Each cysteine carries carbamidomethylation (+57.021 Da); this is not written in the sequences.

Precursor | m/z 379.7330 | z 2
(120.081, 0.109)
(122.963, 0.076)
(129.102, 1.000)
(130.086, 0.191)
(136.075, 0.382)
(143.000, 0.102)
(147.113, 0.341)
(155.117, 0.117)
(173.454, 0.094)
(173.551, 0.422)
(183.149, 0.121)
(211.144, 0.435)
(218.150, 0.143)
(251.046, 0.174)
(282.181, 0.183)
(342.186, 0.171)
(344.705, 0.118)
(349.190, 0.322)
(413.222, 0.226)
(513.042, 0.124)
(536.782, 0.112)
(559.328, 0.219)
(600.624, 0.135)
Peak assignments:
y1 +K	147.11
y2 +A	218.15
y3 +M	349.19
y5 +PL	559.33
y1-H2O	129.10
y1-NH3	130.09
internal-APL	282.18
internal-PLM	342.19
internal-APLM	413.22
Possible peptides: {"KAPLMAK": "98%"}
Precursor mass error: -0.8 ppm; Neutral mass: 757.451 Da; Order not shown by the fragments: K1-A2, P3-L4

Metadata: The peptides come from proteins digested with trypsin. The mass spectrometer used for acquisition was Orbitrap Fusion.